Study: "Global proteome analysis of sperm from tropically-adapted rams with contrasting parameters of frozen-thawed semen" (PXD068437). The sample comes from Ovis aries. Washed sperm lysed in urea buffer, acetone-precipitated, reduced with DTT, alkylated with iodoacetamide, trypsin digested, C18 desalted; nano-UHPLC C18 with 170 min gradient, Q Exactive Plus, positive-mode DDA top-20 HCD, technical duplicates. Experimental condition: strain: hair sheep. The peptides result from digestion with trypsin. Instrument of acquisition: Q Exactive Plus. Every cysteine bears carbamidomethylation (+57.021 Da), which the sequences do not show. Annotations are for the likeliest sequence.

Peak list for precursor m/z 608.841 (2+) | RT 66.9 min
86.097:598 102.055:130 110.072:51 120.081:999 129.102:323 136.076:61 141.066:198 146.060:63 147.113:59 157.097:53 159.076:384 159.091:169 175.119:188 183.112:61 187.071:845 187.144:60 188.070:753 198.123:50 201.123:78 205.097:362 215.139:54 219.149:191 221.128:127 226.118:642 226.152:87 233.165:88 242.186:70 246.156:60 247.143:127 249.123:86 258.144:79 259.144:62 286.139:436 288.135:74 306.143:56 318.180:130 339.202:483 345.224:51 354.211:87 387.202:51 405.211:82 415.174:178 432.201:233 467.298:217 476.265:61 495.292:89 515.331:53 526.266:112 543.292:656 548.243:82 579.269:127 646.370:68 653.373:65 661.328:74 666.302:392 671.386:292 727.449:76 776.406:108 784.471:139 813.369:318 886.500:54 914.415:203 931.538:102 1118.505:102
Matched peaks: 86.097: imm. L/I, 102.055: imm. E, 120.081: imm. F, 159.076: a2, 159.091: imm. W, 187.071: b2, 198.123: int PQ-CO, 205.097: y1, 219.149: int VF-CO, 226.118: int PQ, 242.186: int IK, 247.143: int VF, 258.144: a3, 286.139: b3, 318.180: y2, 339.202: int PQL, 354.211: int KPQ, 467.298: int IKPQ, 526.266: y4-NH3, 543.292: y4, 671.386: y5, 784.471: y6, 931.538: y7
Peptide matches:
1. GEVFIKPQLW: almost certain
Modified residues: none
Molecular formula: C60H89N13O14
Monoisotopic mass: 1215.6652 Da
Explained intensity: 59%
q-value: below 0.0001
Protein match: C-reactive protein (CRP, A0AC11DII0)
Position in protein: 215-224
Protein's organism: Ovis aries
Residues the ladder does not order: G1-E2, P7-Q8